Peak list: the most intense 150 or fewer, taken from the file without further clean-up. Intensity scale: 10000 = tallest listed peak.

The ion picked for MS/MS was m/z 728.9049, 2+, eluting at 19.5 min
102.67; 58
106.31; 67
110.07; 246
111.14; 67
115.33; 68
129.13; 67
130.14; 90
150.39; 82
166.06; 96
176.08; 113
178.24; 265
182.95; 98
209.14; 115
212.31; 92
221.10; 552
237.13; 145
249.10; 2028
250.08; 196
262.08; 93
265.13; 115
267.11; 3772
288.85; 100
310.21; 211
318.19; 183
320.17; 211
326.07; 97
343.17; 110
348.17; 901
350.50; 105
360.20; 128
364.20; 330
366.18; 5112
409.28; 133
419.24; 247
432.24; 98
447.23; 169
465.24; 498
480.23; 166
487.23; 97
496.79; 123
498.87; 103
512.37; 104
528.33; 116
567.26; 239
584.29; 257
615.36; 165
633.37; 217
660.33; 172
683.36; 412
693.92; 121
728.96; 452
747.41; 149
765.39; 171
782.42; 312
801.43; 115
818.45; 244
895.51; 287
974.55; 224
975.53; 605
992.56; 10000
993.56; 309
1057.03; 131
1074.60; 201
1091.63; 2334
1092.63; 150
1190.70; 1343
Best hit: EHVVPIVVSHNAR
Conf.: firm, 99%
Other contenders: n/a
Theoretical neutral mass: 1455.7946 Da
Precursor error: +0.4 ppm
Matched intensity: 85%
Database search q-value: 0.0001
Species: Felis catus
Neutral mass: 1455.795 Da
Matched peaks: [(360.20, "y3"), (584.29, "y5"), (683.36, "y6"), (782.42, "y7"), (895.51, "y8"), (992.56, "y9"), (496.79, "y9²⁺"), (1091.63, "y10"), (1190.70, "y11"), (267.11, "b2"), (366.18, "b3"), (465.24, "b4"), (343.17, "y3-NH3"), (480.23, "y4-NH3"), (567.26, "y5-NH3"), (765.39, "y7-NH3"), (974.55, "y9-H2O"), (975.53, "y9-NH3"), (1074.60, "y10-NH3"), (249.10, "b2-H2O"), (348.17, "b3-H2O"), (447.23, "b4-H2O"), (209.14, "int HV-CO"), (237.13, "int HV"), (310.21, "int VPI"), (409.28, "int VVPI"), (633.37, "int PIVVSH"), (110.07, "imm H"), (129.13, "reporter ion"), (130.14, "reporter ion"), (993.56, "y9 13C"), (1092.63, "y10 13C")]

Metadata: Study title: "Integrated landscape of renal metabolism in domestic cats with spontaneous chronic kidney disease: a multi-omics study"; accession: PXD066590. The sample comes from Felis catus. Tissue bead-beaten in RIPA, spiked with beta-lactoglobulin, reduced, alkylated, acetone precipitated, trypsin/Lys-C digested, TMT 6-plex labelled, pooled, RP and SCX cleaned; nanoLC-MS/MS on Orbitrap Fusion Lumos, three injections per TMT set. Recorded for this sample: material: kidney medulla. Cleavage enzyme: trypsin. Recorded on Orbitrap Fusion Lumos.